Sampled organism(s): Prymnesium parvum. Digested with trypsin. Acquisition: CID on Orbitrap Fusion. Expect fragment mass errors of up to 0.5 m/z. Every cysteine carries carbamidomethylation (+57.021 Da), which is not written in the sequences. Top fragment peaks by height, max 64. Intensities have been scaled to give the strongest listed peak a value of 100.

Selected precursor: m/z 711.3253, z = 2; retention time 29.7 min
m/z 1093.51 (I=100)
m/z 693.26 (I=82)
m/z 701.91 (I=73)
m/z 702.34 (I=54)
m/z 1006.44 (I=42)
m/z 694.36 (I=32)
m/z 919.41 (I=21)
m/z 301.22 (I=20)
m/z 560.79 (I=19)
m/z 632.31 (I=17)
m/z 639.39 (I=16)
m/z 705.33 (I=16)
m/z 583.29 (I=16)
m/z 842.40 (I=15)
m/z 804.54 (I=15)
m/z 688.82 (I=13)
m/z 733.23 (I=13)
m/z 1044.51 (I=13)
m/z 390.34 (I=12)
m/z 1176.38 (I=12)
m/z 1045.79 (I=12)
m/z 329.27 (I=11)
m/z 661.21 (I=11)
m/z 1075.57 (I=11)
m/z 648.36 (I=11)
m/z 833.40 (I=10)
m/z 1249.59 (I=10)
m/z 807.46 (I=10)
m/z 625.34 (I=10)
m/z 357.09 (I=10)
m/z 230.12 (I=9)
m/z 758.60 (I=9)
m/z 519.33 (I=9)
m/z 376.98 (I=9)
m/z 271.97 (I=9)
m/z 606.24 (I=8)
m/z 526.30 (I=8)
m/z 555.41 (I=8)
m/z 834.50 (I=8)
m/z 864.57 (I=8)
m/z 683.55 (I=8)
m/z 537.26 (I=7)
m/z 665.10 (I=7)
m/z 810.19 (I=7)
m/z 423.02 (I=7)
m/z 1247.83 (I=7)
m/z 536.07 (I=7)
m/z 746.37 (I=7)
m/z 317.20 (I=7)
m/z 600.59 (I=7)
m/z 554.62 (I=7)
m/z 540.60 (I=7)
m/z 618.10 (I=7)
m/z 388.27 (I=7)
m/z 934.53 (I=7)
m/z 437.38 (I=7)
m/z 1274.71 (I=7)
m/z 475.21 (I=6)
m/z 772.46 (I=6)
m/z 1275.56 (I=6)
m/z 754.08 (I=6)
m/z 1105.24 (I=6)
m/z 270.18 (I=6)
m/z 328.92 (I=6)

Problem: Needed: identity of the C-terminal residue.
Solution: That is arginine (R).

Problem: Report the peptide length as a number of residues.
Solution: A total of 15 residues.

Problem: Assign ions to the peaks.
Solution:
ion	m/z
b(3)	230.12
a(4)	301.22
y(3)	317.20
b(4)	329.27
a(6)	475.21
b(7)	618.10
y(13)^2+	625.34
y(6)	632.31
precursor-H2O^2+	701.91
y(7)	733.23
b(9)-H2O	772.46
y(8)	804.54
y(9)	919.41
y(10)	1006.44
y(11)	1093.51
b(13)	1176.38
y(13)	1249.59

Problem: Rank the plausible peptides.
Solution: TAGVSSDATDEAAAR 99%

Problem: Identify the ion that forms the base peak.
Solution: The identity of the m/z 1093.51 peak is y(11): the last 11 residues (SSDATDEAAAR), charge 1+.

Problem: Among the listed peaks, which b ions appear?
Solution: b3, b4, b7 and b13.

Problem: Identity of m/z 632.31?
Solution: Peak at m/z 632.31, assigned y(6): the last 6 residues (DEAAAR), charge 1+.

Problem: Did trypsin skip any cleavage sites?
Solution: None were missed.